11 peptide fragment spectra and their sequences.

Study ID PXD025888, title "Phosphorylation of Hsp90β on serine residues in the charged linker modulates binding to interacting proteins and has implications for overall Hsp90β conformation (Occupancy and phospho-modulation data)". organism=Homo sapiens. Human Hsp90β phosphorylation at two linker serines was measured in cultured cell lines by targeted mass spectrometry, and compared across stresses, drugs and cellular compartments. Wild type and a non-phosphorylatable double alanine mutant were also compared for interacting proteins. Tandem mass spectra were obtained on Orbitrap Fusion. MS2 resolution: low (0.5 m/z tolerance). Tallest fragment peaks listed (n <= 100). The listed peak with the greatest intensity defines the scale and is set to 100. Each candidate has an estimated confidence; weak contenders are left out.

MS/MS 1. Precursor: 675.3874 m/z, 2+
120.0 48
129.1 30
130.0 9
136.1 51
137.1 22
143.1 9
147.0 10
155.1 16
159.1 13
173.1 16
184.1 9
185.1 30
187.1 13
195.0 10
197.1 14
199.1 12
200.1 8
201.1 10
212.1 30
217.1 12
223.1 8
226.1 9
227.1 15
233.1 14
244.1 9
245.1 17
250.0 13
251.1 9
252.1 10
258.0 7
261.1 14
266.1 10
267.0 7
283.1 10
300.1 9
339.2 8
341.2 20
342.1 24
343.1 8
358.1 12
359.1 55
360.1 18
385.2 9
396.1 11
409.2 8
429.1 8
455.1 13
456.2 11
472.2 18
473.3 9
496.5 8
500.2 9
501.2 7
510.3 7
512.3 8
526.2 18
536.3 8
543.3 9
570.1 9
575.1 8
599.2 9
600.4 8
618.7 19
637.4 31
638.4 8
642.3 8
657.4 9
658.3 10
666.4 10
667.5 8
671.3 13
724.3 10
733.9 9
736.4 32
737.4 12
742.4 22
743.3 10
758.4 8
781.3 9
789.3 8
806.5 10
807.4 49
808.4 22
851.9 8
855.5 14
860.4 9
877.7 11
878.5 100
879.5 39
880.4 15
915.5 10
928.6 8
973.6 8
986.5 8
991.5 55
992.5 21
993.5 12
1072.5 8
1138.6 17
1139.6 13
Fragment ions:
imm(F)	120.0
y1	155.1
a2	184.1
b2-NH3	195.0
b2	212.1
b3-H2O	341.2
b3-NH3	342.1
b3	359.1
b3 iso1	360.1
b4-NH3	455.1
b4	472.2
y9++	496.5
b5-NH3	526.2
y4	536.3
b5	543.3
y5	637.4
y5 iso1	638.4
precursor-H2O++	666.4
y6	736.4
y6 iso1	737.4
y7-H2O	789.3
y7	807.4
y7 iso1	808.4
y8	878.5
y8 iso1	879.5
b9	915.5
y9-H2O	973.6
y9	991.5
y9 iso1	992.5
y10	1138.6
y10 iso1	1139.6
Peptide call: NPFLAAVTTNR[+10.0083]K[+8.0142] - secure, 99%
Chemical formula: C47[13C]12H98N12[15N]6O17 | Intensity explained: 48% | Backbone bonds with an ion: 9 of 11 | Protein: NADPH--cytochrome P450 reductase (POR, P16435)

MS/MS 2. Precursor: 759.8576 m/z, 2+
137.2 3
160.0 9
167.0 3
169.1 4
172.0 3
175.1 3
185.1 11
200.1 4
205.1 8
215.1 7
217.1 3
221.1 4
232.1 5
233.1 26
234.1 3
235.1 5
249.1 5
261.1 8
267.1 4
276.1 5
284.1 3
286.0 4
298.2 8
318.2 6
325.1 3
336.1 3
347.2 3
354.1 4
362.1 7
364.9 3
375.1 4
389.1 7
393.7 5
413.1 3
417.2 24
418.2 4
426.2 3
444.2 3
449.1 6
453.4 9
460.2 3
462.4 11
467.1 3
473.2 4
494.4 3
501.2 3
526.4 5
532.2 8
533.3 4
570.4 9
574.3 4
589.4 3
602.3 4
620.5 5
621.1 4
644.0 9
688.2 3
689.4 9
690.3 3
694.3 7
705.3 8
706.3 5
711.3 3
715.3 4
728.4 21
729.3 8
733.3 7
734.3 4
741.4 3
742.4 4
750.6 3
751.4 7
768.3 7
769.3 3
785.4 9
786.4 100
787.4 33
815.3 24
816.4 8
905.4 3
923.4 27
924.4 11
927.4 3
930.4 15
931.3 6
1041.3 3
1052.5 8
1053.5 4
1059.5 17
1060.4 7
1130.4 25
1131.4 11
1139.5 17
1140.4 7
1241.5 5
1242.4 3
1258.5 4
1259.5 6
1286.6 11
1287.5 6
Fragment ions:
y1-H2O	167.0
y1	185.1
a2	205.1
b2-H2O	215.1
b2	233.1
y2	298.2
b3-H2O	362.1
y6++	393.7
b4-H2O	449.1
y7++	462.4
b4	467.1
y4	526.4
y9++	570.4
y10++	644.0
y5	689.4
y5 iso1	690.3
y11++	694.3
a6	705.3
b6-H2O	715.3
b6	733.3
b6 iso1	734.3
y6	786.4
y6 iso1	787.4
y7-H2O	905.4
y7	923.4
y7 iso1	924.4
y8	1052.5
y8 iso1	1053.5
y9	1139.5
y9 iso1	1140.4
y10	1286.6
y10 iso1	1287.5
Peptide call: MTFSEHPYNNLR[+10.0083] - secure, 99%
Chemical formula: C60[13C]6H97N15[15N]4O20S | Intensity explained: 49% | Backbone bonds with an ion: 10 of 11

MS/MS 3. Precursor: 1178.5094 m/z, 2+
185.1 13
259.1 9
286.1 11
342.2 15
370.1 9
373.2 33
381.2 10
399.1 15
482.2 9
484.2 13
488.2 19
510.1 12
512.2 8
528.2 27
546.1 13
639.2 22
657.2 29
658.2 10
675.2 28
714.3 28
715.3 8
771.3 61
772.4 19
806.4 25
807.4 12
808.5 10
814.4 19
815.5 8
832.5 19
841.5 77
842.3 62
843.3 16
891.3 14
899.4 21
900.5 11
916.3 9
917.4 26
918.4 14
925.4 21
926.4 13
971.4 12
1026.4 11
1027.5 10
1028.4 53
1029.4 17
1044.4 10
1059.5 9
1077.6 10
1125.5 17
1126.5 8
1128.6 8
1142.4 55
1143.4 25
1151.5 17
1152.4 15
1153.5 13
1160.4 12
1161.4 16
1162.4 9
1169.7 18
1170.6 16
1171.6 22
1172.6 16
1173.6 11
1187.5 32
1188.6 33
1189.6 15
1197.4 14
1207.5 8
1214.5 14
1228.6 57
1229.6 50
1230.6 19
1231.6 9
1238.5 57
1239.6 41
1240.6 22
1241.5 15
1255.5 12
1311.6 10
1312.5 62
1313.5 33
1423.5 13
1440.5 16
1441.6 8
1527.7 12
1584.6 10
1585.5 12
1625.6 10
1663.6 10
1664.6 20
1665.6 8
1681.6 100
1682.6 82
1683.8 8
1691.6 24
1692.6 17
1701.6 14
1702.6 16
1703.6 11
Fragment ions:
y1	185.1
b4	259.1
y2	286.1
b5-H2O	342.2
y3	373.2
b6-H2O	399.1
y4	488.2
b7-H2O	528.2
b7	546.1
b8-H2O or y13++	657.2
b8	675.2
y6	714.3
y6 iso1	715.3
y7	771.3
y17++	841.5
b11	916.3
y9	971.4
b12-H2O	1026.4
y10	1028.4
y10 iso1	1029.4
b12	1044.4
y11	1142.4
y11 iso1	1143.4
precursor-H2O++	1169.7
b14-NH3	1197.4
b14	1214.5
y12	1255.5
y13	1312.5
y13 iso1	1313.5
y14	1440.5
y14 iso1	1441.6
y15	1527.7
y16	1584.6
b18	1585.5
b19-NH3	1625.6
y17	1681.6
y17 iso1	1682.6
Peptide call: SGGGTGEEPGSQGLNGEAGPEDSTR[+10.0083] - secure, 99%
Chemical formula: C85[13C]6H144N26[15N]4O43 | Intensity explained: 47% | Backbone bonds with an ion: 17 of 24 | Protein: Protein phosphatase 1G (PPM1G, O15355)

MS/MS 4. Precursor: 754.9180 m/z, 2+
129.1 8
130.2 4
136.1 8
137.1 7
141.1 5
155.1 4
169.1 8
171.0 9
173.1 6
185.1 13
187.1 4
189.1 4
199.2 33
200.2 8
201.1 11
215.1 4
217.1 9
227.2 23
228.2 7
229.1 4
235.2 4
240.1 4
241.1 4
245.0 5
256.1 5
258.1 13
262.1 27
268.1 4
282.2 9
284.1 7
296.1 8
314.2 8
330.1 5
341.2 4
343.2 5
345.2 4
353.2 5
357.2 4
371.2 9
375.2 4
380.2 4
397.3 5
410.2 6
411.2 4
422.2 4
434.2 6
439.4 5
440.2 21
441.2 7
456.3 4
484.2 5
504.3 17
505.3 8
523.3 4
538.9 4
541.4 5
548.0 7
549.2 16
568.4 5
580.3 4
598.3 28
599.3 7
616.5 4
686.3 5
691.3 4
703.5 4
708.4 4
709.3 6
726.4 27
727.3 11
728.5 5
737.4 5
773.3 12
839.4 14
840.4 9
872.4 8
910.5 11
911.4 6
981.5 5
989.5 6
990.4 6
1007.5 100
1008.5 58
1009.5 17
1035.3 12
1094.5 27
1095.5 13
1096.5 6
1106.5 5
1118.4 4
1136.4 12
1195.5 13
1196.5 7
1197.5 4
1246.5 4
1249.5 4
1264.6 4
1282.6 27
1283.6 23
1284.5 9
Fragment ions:
y1	185.1
a2	199.2
b2	227.2
b3-H2O	296.1
b3	314.2
y3	343.2
y4-H2O	422.2
y4	440.2
y4 iso1	441.2
b5-H2O	484.2
y10++	504.3
y5-H2O	523.3
y5	541.4
y6-H2O	580.3
y6	598.3
y7-H2O	708.4
y7-NH3	709.3
y7	726.4
y7 iso1	727.3
y8	839.4
y8 iso1	840.4
y9	910.5
y10-H2O	989.5
y10	1007.5
y10 iso1	1008.5
y11	1094.5
y11 iso1	1095.5
y12	1195.5
y12 iso1	1196.5
y13-H2O	1264.6
y13	1282.6
y13 iso1	1283.6
Peptide call: LLSTSPALQGTPASR[+10.0083] - secure, 99%
Chemical formula: C58[13C]6H111N15[15N]4O22 | Intensity explained: 55% | Backbone bonds with an ion: 12 of 14 | Protein: Neurochondrin (NCDN, Q9UBB6)

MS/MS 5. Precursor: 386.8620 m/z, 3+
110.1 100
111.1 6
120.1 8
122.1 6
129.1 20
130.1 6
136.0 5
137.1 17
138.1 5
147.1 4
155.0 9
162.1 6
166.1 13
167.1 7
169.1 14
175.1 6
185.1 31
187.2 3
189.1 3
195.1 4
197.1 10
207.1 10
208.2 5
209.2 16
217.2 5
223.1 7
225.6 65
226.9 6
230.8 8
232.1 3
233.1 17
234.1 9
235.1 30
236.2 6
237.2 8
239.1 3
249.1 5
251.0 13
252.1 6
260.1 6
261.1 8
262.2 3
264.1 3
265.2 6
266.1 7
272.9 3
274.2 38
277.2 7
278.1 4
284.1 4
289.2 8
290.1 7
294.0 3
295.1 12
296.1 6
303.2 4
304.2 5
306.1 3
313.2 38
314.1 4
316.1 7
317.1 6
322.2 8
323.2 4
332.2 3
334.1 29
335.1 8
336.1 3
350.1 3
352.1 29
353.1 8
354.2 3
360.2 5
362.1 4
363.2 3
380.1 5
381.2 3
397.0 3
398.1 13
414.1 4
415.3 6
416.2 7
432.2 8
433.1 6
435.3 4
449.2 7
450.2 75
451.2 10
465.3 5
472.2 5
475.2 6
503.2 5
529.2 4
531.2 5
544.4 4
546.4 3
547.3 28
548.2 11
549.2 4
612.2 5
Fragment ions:
imm(H)	110.1
y1	185.1
y3++	225.6
a2	233.1
b2	261.1
y4++	274.2
y2-H2O	295.1
y2	313.2
b3	398.1
y3	450.2
y3 iso1	451.2
y4	547.3
y4 iso1	548.2
Peptide call: M[+15.9949]LHVDPHQR[+10.0083] - secure, 99%
Chemical formula: C42[13C]6H77N13[15N]4O14S | Intensity explained: 43% | Backbone bonds with an ion: 6 of 8

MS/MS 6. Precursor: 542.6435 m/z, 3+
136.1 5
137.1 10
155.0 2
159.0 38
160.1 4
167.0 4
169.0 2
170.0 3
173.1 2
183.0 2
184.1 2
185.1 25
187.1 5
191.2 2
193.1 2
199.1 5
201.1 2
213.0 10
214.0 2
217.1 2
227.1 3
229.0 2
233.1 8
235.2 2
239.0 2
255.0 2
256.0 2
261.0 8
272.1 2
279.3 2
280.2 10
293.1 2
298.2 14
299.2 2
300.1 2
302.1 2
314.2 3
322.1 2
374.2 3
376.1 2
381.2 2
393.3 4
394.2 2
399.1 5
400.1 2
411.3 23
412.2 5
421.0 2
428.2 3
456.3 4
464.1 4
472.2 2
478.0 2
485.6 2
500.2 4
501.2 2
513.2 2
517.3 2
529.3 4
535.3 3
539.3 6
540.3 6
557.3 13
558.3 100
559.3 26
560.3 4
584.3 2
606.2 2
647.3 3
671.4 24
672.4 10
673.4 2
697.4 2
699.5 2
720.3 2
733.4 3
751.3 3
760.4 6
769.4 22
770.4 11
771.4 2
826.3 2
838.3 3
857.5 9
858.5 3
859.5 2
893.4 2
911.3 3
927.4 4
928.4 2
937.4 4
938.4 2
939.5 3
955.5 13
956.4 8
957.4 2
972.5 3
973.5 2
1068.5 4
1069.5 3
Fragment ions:
imm(Y)	136.1
imm(W)	159.0
y1	185.1
y2-H2O	280.2
y2	298.2
y3-H2O	393.3
y3	411.3
y3 iso1	412.2
b4	456.3
b5-H2O	539.3
b5	557.3
y4	558.3
y4 iso1	559.3
y5	671.4
y5 iso1	672.4
b7-H2O	751.3
b7	769.4
b7 iso1	770.4
y6	857.5
y6 iso1	858.5
b8-H2O	937.4
b8	955.5
b8 iso1	956.4
y7	972.5
y7 iso1	973.5
b9	1068.5
Peptide call: K[+8.0142]VGYTPDWIFLLR[+10.0083] - secure, 99%
Chemical formula: C67[13C]12H118N12[15N]6O18 | Intensity explained: 65% | Backbone bonds with an ion: 9 of 12

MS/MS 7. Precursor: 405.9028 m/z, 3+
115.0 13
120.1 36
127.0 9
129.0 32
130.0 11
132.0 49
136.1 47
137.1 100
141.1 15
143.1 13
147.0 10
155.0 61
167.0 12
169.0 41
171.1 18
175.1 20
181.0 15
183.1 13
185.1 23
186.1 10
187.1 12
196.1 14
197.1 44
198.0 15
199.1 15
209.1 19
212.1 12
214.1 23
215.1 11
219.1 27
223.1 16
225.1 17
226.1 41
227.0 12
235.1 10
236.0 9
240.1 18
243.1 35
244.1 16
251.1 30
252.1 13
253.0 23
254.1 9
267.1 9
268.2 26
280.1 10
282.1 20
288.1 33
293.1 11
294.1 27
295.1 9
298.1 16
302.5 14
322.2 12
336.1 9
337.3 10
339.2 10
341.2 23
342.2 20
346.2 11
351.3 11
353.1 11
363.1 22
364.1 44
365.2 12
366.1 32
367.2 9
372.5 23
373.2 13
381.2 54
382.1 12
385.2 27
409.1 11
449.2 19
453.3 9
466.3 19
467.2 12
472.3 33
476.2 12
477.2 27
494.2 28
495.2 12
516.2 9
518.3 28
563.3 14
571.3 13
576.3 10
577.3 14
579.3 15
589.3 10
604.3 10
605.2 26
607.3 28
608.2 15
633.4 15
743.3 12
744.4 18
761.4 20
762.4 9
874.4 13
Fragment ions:
y1-H2O	137.1
y1	155.0
b2-NH3	197.1
b2	214.1
y2	268.2
y3 or y6++	381.2
y4	518.3
y5	633.4
y6	761.4
y6 iso1	762.4
y7	874.4
Peptide call: VNQIQDHLLK[+8.0142] - secure, 99%
Chemical formula: C47[13C]6H90N14[15N]2O16 | Intensity explained: 20% | Backbone bonds with an ion: 7 of 9 | Protein: TBC1 domain family member 5 (TBC1D5, Q92609)

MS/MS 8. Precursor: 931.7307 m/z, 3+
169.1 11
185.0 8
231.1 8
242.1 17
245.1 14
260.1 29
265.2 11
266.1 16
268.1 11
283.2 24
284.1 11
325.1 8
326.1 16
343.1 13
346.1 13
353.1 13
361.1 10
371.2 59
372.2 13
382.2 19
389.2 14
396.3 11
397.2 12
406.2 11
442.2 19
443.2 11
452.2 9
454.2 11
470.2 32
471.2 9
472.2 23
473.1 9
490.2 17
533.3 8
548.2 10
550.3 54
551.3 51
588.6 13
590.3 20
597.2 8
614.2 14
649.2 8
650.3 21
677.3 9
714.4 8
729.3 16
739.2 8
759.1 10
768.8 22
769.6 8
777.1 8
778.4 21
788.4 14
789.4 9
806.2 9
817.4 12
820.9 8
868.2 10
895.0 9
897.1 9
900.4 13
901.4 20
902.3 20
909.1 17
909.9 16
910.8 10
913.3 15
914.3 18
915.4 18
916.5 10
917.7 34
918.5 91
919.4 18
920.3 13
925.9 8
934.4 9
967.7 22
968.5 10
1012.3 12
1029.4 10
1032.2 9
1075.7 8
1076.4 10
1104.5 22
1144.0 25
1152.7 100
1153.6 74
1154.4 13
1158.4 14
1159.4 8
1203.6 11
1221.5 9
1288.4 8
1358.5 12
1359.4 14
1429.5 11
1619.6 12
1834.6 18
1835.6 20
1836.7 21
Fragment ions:
b3-H2O	242.1
b3	260.1
y2-H2O	266.1
y3-H2O	353.1
y3	371.2
y3 iso1	372.2
b4	389.2
b5-H2O	472.2
b5-H2O iso1	473.1
b5	490.2
y5-NH3	597.2
y5	614.2
y6	729.3
y22+++	768.8
y8	901.4
y17++	917.7
precursor-H2O+++	925.9
y18++	967.7
y9-NH3	1012.3
y9	1029.4
y19++	1032.2
y20++	1075.7
y22++	1152.7
y10	1158.4
y10 iso1	1159.4
y12	1358.5
y13	1429.5
y17	1834.6
y17 iso1	1835.6
Peptide call: SGDETPGSEVPGDK[+8.0142]AAEEQGDDQDSEK[+8.0142] - secure, 99%
Chemical formula: C97[13C]12H169N27[15N]4O54 | Intensity explained: 34% | Backbone bonds with an ion: 15 of 26 | Protein: Heterogeneous nuclear ribonucleoprotein U-like protein 2 (HNRNPUL2, Q1KMD3)

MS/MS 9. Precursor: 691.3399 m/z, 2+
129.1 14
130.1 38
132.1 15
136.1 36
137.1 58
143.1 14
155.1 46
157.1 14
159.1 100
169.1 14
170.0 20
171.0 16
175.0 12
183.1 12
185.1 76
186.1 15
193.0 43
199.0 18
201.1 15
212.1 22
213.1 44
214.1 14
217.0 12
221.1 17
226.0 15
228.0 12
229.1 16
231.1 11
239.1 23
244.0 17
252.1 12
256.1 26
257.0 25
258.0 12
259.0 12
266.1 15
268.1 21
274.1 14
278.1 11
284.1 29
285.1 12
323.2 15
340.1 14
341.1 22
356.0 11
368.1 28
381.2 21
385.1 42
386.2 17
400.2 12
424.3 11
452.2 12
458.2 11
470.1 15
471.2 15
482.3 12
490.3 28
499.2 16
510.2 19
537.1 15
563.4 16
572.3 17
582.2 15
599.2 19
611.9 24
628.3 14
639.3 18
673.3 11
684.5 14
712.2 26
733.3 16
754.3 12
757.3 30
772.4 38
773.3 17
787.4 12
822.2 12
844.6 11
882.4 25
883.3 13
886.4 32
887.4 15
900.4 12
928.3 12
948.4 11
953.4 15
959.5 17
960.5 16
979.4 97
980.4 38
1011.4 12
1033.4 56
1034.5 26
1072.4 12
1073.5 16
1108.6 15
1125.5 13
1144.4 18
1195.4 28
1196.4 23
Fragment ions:
y1-H2O	137.1
y1	155.1
b2-H2O	256.1
y2	268.1
b2	274.1
y3	381.2
b3-H2O or y6++	385.1
b4-H2O	482.3
y4	510.2
y5	639.3
y7	882.4
y7 iso1	883.3
y8	979.4
y8 iso1	980.4
y9	1108.6
y10	1195.4
y10 iso1	1196.4
Peptide call: WSEPNEEELIK[+8.0142] - secure, 99%
Chemical formula: C55[13C]6H92N12[15N]2O22 | Intensity explained: 24% | Backbone bonds with an ion: 9 of 10 | Protein: Flap endonuclease 1 (FEN1, P39748)

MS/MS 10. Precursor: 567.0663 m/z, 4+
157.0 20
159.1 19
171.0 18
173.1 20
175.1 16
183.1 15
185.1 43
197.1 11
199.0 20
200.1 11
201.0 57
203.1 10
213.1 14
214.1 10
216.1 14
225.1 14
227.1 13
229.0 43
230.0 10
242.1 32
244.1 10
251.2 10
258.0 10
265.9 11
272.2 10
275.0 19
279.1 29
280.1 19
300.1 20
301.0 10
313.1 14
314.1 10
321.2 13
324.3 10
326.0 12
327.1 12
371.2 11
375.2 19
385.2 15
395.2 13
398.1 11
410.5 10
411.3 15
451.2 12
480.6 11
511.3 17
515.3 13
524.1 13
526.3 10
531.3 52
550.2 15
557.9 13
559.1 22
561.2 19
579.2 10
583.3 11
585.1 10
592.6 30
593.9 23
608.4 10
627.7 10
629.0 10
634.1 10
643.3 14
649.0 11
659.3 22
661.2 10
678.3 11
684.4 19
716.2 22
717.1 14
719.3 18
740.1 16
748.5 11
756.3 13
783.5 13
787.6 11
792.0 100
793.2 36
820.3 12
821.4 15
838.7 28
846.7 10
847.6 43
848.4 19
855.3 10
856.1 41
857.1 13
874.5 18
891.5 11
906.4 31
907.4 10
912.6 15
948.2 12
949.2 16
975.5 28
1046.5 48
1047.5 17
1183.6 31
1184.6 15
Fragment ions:
b3	242.1
y2	321.2
b4	371.2
y4	531.3
y10++	592.6
y11++	649.0
y5	659.3
y12++	684.4
y13++	748.5
y14++	792.0
y15++	856.1
y7	874.5
y16++	912.6
y17++	948.2
y8	975.5
y9	1046.5
y9 iso1	1047.5
y10	1183.6
y10 iso1	1184.6
Peptide call: AAVEALQSQALHATSQQPLR[+10.0083]K[+8.0142] - secure, 99%
Chemical formula: C84[13C]12H163N25[15N]6O31 | Intensity explained: 29% | Backbone bonds with an ion: 15 of 20 | Protein: Septin-8 (SEPTIN8, Q92599)

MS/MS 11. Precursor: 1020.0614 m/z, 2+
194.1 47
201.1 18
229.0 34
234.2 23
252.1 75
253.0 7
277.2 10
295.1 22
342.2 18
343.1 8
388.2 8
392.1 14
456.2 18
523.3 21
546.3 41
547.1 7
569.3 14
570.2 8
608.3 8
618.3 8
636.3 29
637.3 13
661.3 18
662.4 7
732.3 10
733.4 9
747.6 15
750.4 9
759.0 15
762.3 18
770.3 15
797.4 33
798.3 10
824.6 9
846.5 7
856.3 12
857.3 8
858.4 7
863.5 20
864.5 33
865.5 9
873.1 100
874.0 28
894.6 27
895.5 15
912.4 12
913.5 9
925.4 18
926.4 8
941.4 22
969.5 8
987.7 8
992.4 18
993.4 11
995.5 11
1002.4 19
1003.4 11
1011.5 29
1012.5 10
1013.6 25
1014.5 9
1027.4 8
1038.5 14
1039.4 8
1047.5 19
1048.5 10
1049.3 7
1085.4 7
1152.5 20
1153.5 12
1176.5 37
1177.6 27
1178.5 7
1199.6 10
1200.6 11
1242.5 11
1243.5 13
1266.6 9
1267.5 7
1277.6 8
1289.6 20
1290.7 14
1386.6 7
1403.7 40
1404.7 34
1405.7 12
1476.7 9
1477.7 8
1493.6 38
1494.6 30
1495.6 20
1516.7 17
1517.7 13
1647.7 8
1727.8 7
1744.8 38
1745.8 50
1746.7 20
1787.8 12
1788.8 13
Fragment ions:
y2-H2O	234.2
y2	252.1
b3	295.1
y3	388.2
b4	392.1
b5	523.3
y5	546.3
y5 iso1	547.1
a6	608.3
b6-H2O	618.3
b6	636.3
b6 iso1	637.3
y6	661.3
y6 iso1	662.4
b7-H2O	732.3
b7	750.4
y13++	759.0
y7	797.4
y7 iso1	798.3
y14++	824.6
b8-NH3	846.5
b8	863.5
y15++	873.1
y8	912.4
y17++	969.5
y9-H2O	995.5
y9	1013.6
y9 iso1	1014.5
y10	1176.5
y10 iso1	1177.6
b11	1242.5
y11	1289.6
y11 iso1	1290.7
y12-NH3	1386.6
y12	1403.7
y12 iso1	1404.7
b13-NH3	1476.7
b13-NH3 iso1	1477.7
b13	1493.6
b13 iso1	1494.6
y13	1516.7
y13 iso1	1517.7
y14	1647.7
y15-NH3	1727.8
y15	1744.8
y15 iso1	1745.8
b16	1787.8
b16 iso1	1788.8
Peptide call: TGK[+8.0142]PMINLYTDK[+8.0142]DTGK[+8.0142]PK[+8.0142] - secure, 99%
Chemical formula: C64[13C]24H147N15[15N]8O28S | Intensity explained: 57% | Backbone bonds with an ion: 14 of 17 | Protein: TATA-binding protein-associated factor 2N (TAF15, Q92804)